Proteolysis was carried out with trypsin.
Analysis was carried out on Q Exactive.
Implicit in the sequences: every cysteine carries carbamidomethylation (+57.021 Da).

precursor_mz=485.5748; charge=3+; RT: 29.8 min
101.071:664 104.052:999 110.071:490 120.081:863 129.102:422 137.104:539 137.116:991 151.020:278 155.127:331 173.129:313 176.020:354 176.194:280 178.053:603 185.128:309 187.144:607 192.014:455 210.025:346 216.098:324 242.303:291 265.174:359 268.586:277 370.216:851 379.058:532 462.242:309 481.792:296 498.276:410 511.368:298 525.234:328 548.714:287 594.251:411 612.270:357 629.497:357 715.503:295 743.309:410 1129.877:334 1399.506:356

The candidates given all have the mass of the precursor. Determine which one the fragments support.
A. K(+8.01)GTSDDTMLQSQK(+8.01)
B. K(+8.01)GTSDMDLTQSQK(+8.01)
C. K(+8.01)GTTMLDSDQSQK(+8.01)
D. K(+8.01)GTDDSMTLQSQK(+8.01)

K(+8.01)GTDDSMTLQSQK(+8.01), candidate D. Tally of matched b and y ions: 4 for A, 4 for B, 3 for C and 6 for D.

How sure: very strong, 99%
Fragment annotation: 155.127 y1 +K(+8.01); 370.216 y3 +SQ; 498.276 y4 +Q; 525.234 b5; 612.270 b6 +S; 743.309 b7 +M; 137.116 y1-H2O; 265.174 y2-H2O; 594.251 b6-H2O; 101.071 Imm-Q; 104.052 Imm-M